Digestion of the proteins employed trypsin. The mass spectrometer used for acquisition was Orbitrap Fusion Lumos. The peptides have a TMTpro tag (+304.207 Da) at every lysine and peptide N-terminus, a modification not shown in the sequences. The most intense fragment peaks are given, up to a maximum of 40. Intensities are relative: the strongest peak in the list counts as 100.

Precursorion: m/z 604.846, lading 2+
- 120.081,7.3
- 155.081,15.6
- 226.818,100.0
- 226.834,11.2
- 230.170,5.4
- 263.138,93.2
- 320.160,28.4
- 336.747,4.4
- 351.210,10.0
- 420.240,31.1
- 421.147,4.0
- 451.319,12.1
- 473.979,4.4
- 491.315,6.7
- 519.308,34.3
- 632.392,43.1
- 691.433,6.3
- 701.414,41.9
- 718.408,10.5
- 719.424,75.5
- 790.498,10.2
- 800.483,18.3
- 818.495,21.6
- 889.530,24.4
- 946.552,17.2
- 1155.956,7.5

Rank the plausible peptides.
DVLSVAGPF, 99%

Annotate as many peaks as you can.
120.08 [imm. F], 155.08 [GP internal], 263.14 [y2], 320.16 [y3], 420.24 [b1], 491.32 [a2], 519.31 [b2], 632.39 [b3], 691.43 [a4], 701.41 [b4-H2O], 719.42 [b4], 790.50 [a5], 800.48 [b5-H2O], 818.50 [b5], 889.53 [b6], 946.55 [b7]

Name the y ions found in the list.
y2 and y3.

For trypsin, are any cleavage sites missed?
No missed sites.